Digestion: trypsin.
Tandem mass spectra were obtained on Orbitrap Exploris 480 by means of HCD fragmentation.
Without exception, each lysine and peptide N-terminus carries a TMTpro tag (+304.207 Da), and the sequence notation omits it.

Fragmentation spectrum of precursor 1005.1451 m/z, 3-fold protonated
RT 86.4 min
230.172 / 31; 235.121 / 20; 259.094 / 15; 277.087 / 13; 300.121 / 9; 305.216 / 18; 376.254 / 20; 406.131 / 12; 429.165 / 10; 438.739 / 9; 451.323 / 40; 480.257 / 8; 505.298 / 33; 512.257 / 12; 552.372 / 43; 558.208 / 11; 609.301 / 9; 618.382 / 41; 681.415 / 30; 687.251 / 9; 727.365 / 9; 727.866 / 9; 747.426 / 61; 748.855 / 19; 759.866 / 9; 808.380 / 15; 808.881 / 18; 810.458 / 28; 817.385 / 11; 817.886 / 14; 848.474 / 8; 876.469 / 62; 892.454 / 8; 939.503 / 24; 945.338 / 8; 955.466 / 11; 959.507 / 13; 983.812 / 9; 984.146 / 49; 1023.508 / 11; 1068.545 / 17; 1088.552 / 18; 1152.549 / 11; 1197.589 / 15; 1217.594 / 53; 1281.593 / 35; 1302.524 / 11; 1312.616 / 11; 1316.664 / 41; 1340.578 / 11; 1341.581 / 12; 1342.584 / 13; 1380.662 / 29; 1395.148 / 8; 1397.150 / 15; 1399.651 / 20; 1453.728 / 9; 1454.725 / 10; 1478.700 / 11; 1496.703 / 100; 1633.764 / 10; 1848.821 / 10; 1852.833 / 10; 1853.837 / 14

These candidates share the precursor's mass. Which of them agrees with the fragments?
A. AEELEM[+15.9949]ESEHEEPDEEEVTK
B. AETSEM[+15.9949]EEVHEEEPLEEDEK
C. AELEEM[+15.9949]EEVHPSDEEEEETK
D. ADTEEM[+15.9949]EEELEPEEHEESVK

C (AELEEM[+15.9949]EEVHPSDEEEEETK).

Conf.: 0.99
Explained peaks:
235.121 int(HP)
259.094 int(EE)
277.087 int(EM[+15.9949])
300.121 int(PSD)
305.216 cleaved tag
376.254 b1
406.131 int(EEM[+15.9949])
429.165 int(PSDE)
451.323 y1
505.298 b2
552.372 y2
558.208 int(PSDEE)
618.382 b3
681.415 y3
687.251 int(PSDEEE)
747.426 b4
748.855 y10++
808.380 y11-H2O++
808.881 y11-H2O++ 13C
810.458 y4
817.385 y11++
817.886 y11++ 13C
848.474 a5
876.469 b5
939.503 y5
959.507 b6-CH4SO
983.812 parent-CH4SO+++
1023.508 b6
1068.545 y6
1088.552 b7-CH4SO
1152.549 b7
1197.589 y7
1217.594 b8-CH4SO
1281.593 b8
1312.616 y8
1316.664 b9-CH4SO
1380.662 b9
1399.651 y9
1453.728 b10-CH4SO
1454.725 b10-CH4SO 13C
1478.700 y10-H2O
1496.703 y10
1633.764 y11